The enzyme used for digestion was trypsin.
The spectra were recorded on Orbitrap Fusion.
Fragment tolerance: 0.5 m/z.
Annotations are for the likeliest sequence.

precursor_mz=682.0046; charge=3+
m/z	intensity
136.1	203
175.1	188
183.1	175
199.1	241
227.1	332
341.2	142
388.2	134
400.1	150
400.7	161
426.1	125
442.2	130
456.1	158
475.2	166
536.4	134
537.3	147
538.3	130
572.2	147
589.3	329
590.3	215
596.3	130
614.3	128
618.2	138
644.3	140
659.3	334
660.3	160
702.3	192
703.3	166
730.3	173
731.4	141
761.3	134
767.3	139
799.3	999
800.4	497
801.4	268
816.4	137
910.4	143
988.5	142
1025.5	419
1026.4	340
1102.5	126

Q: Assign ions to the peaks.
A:
ion	m/z
y1 +R	175.1
y4 +GNE	475.2
y5 +N	589.3
y6 +L	702.3
y7 +P	799.3
y9 +PE	1025.5
y11^2 +YE	659.3
b6	614.3
y5-17	572.2
y8-18	910.4
b6-18	596.3
Imm-Y	136.1
y7 13C	800.4
y9 13C	1026.4

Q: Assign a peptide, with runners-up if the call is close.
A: STNPTIIYEPEPLNGNER
Match confidence: high, 99%

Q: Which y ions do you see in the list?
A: y1, y4, y5, y6, y7, y9 and y11.